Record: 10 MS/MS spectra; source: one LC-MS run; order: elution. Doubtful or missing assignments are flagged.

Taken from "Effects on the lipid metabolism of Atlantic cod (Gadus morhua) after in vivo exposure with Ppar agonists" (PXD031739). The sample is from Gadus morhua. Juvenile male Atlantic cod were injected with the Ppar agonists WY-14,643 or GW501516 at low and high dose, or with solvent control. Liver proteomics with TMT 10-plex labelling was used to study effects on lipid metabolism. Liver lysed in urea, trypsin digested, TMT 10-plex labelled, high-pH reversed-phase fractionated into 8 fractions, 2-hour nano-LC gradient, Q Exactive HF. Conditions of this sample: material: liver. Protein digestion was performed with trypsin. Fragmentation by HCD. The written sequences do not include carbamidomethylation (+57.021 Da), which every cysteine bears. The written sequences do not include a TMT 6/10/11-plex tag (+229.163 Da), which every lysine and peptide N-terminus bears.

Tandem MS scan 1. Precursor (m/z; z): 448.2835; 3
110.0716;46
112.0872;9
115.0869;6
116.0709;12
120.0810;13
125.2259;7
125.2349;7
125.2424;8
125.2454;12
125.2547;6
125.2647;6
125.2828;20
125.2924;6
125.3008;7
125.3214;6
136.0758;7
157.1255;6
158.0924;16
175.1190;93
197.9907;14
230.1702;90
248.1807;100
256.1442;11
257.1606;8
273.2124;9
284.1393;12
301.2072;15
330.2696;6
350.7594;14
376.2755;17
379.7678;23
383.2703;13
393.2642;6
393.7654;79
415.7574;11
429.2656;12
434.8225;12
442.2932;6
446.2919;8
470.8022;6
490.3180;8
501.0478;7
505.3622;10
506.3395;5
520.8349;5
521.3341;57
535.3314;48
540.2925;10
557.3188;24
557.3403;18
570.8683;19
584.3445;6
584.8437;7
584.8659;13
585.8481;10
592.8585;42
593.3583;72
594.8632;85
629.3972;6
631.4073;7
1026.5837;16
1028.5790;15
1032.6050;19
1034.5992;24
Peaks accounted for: y1+ +R (175.1190) | y4+ +PWV (557.3188) | b1+ +A (301.2072) | b2+ +Q (429.2656) | b3++ +K (393.7654) | b4++ +P (442.2932) | b5++ +W (535.3314) | b6++ +V (584.8659) | y1-NH3+ (158.0924) | y2-NH3+ (257.1606) | y4-NH3+ (540.2925) | a1+ (273.2124) | imm. R-NH3 (112.0872) | intact tag (230.1702)
Sequence: AQKPWVR, 99%
Modifications: only the fixed ones | Elemental formula: C57[13C]8H105N15[15N]2O13 | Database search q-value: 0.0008 | Protein match: Protein kinase C and casein kinase substrate in neurons protein 3 (pacsin3, A0A8C5AP74)

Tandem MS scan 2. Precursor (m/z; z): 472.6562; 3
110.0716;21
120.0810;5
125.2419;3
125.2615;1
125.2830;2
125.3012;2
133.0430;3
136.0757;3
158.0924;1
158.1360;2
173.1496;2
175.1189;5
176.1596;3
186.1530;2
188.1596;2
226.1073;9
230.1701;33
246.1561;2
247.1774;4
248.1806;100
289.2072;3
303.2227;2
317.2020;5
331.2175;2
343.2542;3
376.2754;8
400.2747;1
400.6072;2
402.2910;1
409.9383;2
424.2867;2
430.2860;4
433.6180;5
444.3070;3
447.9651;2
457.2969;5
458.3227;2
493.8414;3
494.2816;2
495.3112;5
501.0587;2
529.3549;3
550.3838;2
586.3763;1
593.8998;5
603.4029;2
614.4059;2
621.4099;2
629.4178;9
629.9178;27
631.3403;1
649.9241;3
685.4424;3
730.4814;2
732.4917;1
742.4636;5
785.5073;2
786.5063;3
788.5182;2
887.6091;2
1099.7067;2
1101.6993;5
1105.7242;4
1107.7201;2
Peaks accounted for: y1+ +K (376.2754) | y4+ +GKP (887.6091) | y4++ (444.3070) | y5++ +V (493.8414) | y6++ +L (550.3838) | b1+ +S (317.2020) | b2+ +L (430.2860) | b3+ +V (529.3549) | b4+ +G (586.3763) | a1+ (289.2072) | a2+ (402.2910) | intact tag (230.1701)
Sequence: SLVGKPK, 90%
Modifications: only the fixed ones | Elemental formula: C57[13C]12H121N12[15N]3O15 | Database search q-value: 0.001

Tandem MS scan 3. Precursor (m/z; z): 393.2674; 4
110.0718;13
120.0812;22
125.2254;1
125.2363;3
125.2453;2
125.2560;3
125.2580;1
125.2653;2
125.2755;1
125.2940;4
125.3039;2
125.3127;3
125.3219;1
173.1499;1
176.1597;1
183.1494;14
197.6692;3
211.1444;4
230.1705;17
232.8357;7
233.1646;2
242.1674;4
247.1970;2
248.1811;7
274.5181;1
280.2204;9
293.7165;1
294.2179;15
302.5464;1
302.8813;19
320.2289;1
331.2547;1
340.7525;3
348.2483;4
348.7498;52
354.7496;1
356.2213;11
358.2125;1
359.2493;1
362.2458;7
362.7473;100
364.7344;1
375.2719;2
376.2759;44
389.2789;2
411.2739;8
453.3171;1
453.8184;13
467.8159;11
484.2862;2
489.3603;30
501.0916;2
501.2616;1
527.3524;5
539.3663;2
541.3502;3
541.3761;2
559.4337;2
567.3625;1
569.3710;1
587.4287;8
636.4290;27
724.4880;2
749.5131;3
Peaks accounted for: y1+ +K (376.2759) | y2+ +L (489.3603) | y3+ +F (636.4290) | y4+ +L (749.5131) | b1+ +K (587.4287) | b1++ (294.2179) | b2+ +H (724.4880) | b2++ (362.7473) | b2+++ (242.1674) | b3++ +P (411.2739) | b3+++ (274.5181) | b4++ +L (467.8159) | b5++ +F (541.3502) | y1-NH3+ (359.2493) | a1+ (559.4337) | internal-PL-CO (183.1494) | internal-PL (211.1444) | internal-PLF (358.2125) | imm. H (110.0718) | imm. F (120.0812) | intact tag (230.1705)
Sequence: KHPLFLK, 99%
Modifications: only the fixed ones | Elemental formula: C68[13C]12H131N14[15N]3O14 | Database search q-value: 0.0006 | Protein match: Secernin 3 (SCRN3, A0A8C4Z196)

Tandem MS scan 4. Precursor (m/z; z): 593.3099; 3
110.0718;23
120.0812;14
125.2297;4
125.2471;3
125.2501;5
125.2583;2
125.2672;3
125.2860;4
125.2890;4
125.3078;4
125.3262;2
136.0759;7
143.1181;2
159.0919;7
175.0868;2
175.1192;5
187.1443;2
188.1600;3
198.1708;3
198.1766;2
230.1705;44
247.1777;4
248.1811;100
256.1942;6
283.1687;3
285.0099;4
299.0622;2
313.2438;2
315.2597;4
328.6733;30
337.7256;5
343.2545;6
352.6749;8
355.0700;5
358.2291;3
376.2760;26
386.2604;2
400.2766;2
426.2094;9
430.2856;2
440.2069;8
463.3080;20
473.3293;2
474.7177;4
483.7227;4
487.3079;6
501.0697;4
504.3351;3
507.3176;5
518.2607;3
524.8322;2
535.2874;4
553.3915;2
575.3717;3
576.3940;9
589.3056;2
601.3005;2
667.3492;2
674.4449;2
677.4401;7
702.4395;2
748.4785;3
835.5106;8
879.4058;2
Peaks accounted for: y1+ +K (376.2760) | y2+ +S (463.3080) | y3+ +L (576.3940) | y4+ +T (677.4401) | y5+ +A (748.4785) | y6+ +S (835.5106) | b1+ +Q (358.2291) | b2+ +C (518.2607) | b3-CH4SO+ (601.3005) | b5-CH4SO+ (879.4058) | imm. F (120.0812) | intact tag (230.1705)
Sequence: QCM(ox)MFSATLSK, 55%; alternatively QCMM(ox)FSATLSK, 35%

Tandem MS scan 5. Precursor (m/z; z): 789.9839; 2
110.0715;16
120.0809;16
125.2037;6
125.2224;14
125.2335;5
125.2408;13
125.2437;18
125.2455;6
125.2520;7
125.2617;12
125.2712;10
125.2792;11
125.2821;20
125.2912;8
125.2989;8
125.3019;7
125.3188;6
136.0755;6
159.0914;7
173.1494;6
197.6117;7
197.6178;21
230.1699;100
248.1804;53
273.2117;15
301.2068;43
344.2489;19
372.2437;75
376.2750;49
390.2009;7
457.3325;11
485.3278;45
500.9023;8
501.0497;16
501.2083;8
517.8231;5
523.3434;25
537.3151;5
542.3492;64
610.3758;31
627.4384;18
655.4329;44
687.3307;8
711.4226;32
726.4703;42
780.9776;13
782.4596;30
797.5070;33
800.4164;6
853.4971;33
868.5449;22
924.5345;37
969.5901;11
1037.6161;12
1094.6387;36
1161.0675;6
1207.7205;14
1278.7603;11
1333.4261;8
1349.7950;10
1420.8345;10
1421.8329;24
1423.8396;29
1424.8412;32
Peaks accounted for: y1+ +K (376.2750) | y2+ +F (523.3434) | y3+ +S (610.3758) | y4+ +T (711.4226) | y5+ +A (782.4596) | y6+ +A (853.4971) | y7+ +A (924.5345) | y8+ +L (1037.6161) | y9+ +G (1094.6387) | y10+ +L (1207.7205) | y11+ +A (1278.7603) | b1+ +A (301.2068) | b2+ +A (372.2437) | b3+ +L (485.3278) | b4+ +G (542.3492) | b5+ +L (655.4329) | b6+ +A (726.4703) | b7+ +A (797.5070) | b8+ +A (868.5449) | b9+ +T (969.5901) | a1+ (273.2117) | a2+ (344.2489) | a3+ (457.3325) | a5+ (627.4384) | precursor-H2O++ (780.9776) | imm. F (120.0809) | intact tag (230.1699)
Sequence: AALGLAAATSFK, 99%
Modifications: only the fixed ones | Elemental formula: C67[13C]8H125N15[15N]2O19 | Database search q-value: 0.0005 | Protein match: Bifunctional purine biosynthesis protein ATIC (atic, A0A8C4YTV9)

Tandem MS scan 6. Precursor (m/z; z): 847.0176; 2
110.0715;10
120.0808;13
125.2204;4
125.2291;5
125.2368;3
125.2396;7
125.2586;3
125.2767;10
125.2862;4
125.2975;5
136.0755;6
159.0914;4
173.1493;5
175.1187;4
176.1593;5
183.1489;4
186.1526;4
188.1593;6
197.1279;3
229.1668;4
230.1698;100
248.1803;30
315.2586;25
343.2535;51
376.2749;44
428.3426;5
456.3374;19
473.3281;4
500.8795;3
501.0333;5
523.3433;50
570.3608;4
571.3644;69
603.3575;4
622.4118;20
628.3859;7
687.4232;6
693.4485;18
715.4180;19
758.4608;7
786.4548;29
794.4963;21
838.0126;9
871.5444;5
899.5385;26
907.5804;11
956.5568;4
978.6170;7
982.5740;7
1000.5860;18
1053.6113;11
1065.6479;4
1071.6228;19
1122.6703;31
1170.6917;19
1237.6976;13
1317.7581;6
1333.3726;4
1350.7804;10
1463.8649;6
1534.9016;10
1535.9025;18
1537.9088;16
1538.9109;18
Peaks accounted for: y1+ +K (376.2749) | y2+ +F (523.3433) | y3+ +V (622.4118) | y4+ +A (693.4485) | y5+ +T (794.4963) | y6+ +L (907.5804) | y7+ +A (978.6170) | y8+ +S (1065.6479) | y9+ +G (1122.6703) | y10+ +D (1237.6976) | y11+ +L (1350.7804) | b1+ +L (343.2535) | b2+ +L (456.3374) | b3+ +D (571.3644) | b4+ +G (628.3859) | b5+ +S (715.4180) | b6+ +A (786.4548) | b7+ +L (899.5385) | b8+ +T (1000.5860) | b9+ +A (1071.6228) | b10+ +V (1170.6917) | b11+ +F (1317.7581) | b8-H2O+ (982.5740) | b9-H2O+ (1053.6113) | a1+ (315.2586) | a2+ (428.3426) | a5+ (687.4232) | a6+ (758.4608) | a7+ (871.5444) | precursor-H2O++ (838.0126) | imm. F (120.0808) | intact tag (230.1698)
Sequence: LLDGSALTAVFK, 99%
Modifications: only the fixed ones | Elemental formula: C73[13C]8H135N15[15N]2O21 | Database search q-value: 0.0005 | Protein match: UBX domain protein 1 (ubxn1, A0A8C4ZE88)

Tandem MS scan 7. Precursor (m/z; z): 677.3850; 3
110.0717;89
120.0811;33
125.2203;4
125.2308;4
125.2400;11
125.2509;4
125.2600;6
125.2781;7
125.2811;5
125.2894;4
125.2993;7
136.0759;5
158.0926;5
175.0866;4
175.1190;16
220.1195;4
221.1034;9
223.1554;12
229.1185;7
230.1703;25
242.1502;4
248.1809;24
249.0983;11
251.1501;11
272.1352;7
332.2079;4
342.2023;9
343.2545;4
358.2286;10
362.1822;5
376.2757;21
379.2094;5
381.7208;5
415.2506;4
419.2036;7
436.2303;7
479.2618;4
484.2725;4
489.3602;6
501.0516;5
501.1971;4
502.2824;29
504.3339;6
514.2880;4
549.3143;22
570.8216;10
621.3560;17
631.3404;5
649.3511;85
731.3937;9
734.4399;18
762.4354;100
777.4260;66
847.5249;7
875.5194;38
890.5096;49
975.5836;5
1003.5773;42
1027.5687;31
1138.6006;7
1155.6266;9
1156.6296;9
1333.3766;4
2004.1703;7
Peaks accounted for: y1+ +R (175.1190) | y3+ +FN (436.2303) | y4+ +I (549.3143) | y6+ +VE (777.4260) | y7+ +L (890.5096) | y8+ +H (1027.5687) | y8++ (514.2880) | y9+ +Q (1155.6266) | b1+ +Q (358.2286) | b2+ +G (415.2506) | b3+ +S (502.2824) | b4+ +F (649.3511) | b5+ +L (762.4354) | b6+ +I (875.5194) | b7+ +Q (1003.5773) | b8++ +H (570.8216) | y1-NH3+ (158.0926) | y2-NH3+ (272.1352) | y3-NH3+ (419.2036) | y9-NH3+ (1138.6006) | b3-H2O+ (484.2725) | b4-H2O+ (631.3404) | a4+ (621.3560) | a5+ (734.4399) | a6+ (847.5249) | a7+ (975.5836) | internal-HL-CO (223.1554) | internal-VE (229.1185) | internal-IQ (242.1502) | internal-HL (251.1501) | internal-LVE (342.2023) | internal-IQH (379.2094) | internal-HLVE (479.2618) | imm. H (110.0717) | imm. F (120.0811) | intact tag (230.1703) | y9+ 13C (1156.6296)
Sequence: QGSFLIQHLVEIFNR, 99%
Modifications: only the fixed ones | Elemental formula: C91[13C]4H149N24[15N]O24 | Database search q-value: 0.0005 | Protein match: Caspase-1 (caspa, A0A8C5BDP9)

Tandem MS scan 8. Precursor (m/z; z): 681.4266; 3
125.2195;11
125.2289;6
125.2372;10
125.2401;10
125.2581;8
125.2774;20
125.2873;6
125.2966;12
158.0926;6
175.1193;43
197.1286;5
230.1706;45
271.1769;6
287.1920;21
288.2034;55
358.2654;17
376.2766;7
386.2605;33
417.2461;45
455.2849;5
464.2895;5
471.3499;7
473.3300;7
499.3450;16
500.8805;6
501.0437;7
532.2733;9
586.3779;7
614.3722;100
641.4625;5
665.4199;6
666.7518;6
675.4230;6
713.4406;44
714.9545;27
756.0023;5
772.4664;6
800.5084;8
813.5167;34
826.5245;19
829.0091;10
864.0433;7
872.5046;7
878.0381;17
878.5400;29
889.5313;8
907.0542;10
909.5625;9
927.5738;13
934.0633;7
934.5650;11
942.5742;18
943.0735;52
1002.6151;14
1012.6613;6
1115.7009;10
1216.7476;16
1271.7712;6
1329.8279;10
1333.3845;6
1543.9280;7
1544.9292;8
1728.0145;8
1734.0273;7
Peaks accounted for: y1+ +R (175.1193) | y2+ +L (288.2034) | y3+ +E (417.2461) | y4+ +D (532.2733) | y5+ +K (889.5313) | y6+ +L (1002.6151) | y7+ +L (1115.7009) | y8+ +T (1216.7476) | y9+ +L (1329.8279) | y9++ (665.4199) | y10++ +V (714.9545) | y11+ +D (1543.9280) | y11++ (772.4664) | y12++ +I (829.0091) | y13++ +V (878.5400) | b1+ +G (287.1920) | b2+ +V (386.2605) | b3+ +I (499.3450) | b4+ +D (614.3722) | b5+ +V (713.4406) | b6+ +L (826.5245) | b7+ +T (927.5738) | b10++ +LLK (756.0023) | b11++ +D (813.5167) | b12++ +E (878.0381) | y1-NH3+ (158.0926) | y2-NH3+ (271.1769) | y5-NH3+ (872.5046) | b7-H2O+ (909.5625) | a2+ (358.2654) | a3+ (471.3499) | a4+ (586.3779) | precursor-H2O+++ (675.4230) | intact tag (230.1706) | y11+ 13C (1544.9292)
Sequence: GVIDVLTLLKDELR, 99%
Modifications: only the fixed ones | Elemental formula: C87[13C]8H166N20[15N]2O26 | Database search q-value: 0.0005 | Protein match: FMN hydroxy acid dehydrogenase domain-containing protein (A0A8C4ZFA0)

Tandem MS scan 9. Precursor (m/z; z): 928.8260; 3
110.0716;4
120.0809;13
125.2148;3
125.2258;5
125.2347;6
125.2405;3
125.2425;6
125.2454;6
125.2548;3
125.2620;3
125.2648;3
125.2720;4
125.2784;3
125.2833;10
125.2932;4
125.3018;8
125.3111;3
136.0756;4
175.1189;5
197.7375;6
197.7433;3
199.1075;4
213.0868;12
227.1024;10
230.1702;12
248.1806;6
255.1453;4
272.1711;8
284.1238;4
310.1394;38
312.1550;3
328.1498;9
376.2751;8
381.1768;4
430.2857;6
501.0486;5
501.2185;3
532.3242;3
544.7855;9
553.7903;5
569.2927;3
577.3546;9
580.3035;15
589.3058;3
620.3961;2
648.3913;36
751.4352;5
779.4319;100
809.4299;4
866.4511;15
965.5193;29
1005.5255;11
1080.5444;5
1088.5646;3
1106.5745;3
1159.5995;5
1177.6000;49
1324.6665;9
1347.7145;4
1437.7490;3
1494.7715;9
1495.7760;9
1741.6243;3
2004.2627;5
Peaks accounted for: y1+ +R (175.1189) | y2+ +P (272.1711) | y4+ +FL (532.3242) | y7+ +GGY (809.4299) | y8+ +G (866.4511) | y9+ +V (965.5193) | y10+ +D (1080.5444) | y11++ +P (589.3058) | y12+ +F (1324.6665) | y13+ +L (1437.7490) | y14+ +G (1494.7715) | b2+ +TV (430.2857) | b3+ +F (577.3546) | b4+ +A (648.3913) | b5+ +M (779.4319) | b7+ +PE (1005.5255) | b8+ +T (1106.5745) | b11+ +AIG (1347.7145) | y2-NH3+ (255.1453) | y11-H2O++ (580.3035) | b8-H2O+ (1088.5646) | b9-H2O+ (1159.5995) | a4+ (620.3961) | a5+ (751.4352) | internal-PE-CO (199.1075) | internal-PD (213.0868) | internal-PE (227.1024) | internal-PET-H2O (310.1394) | internal-PDV (312.1550) | internal-PET (328.1498) | internal-PETAIG (569.2927) | imm. F (120.0809) | imm. Y (136.0756) | intact tag (230.1702) | y14+ 13C (1495.7760)
Sequence: TVFAMPETAIGLFPDVGGGYFLPR, 99%
Modifications: only the fixed ones | Elemental formula: C129[13C]4H199N28[15N]O34S | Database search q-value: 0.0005 | Protein match: 3-hydroxyisobutyryl-CoA hydrolase (HIBCH, A0A8C5FIX2)

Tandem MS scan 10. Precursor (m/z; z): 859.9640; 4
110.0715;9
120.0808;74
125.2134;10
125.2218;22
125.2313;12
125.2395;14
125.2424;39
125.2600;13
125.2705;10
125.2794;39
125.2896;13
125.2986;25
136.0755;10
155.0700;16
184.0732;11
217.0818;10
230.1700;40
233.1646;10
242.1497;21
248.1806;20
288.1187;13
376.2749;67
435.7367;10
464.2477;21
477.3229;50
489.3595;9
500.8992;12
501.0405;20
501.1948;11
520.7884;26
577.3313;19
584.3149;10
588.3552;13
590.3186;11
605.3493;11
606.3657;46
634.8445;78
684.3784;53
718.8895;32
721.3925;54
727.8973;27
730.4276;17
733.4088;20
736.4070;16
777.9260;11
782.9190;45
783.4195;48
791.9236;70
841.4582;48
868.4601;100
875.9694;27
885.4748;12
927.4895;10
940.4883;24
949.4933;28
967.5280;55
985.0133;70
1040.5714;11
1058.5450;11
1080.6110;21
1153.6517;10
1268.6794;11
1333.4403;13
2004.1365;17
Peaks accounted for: y1+ +K (376.2749) | y2+ +T (477.3229) | y3+ +E (606.3657) | y4+ +D (721.3925) | y5+ +F (868.4601) | y6+ +V (967.5280) | y7+ +L (1080.6110) | b3+ +FVE (605.3493) | b4+ +Q (733.4088) | b5++ +H (435.7367) | b6+ +G (927.4895) | b6++ (464.2477) | b7+ +L (1040.5714) | b7++ (520.7884) | b8+ +L (1153.6517) | b8++ (577.3313) | b9+ +D (1268.6794) | b9++ (634.8445) | b10++ +V (684.3784) | b11++ +S (727.8973) | b12++ +Q (791.9236) | b13++ +V (841.4582) | b15++ +SE (949.4933) | b16++ +A (985.0133) | b17++ +F (1058.5450) | y3-H2O+ (588.3552) | b11-H2O++ (718.8895) | b12-H2O++ (782.9190) | b14-H2O++ (875.9694) | b15-H2O++ (940.4883) | internal-SE (217.0818) | internal-LQ (242.1497) | internal-SEA (288.1187) | imm. H (110.0715) | imm. F (120.0808) | intact tag (230.1700) | b12-H2O++ 13C (783.4195)
Sequence: FVEQHGLLDVSQVSEAFLQLVFDETK, 99%
Modifications: only the fixed ones | Elemental formula: C152[13C]8H248N34[15N]2O47 | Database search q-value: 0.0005 | Protein match: 15-hydroxyprostaglandin dehydrogenase [NAD(+)] (zgc:56585, A0A8C5B5R8)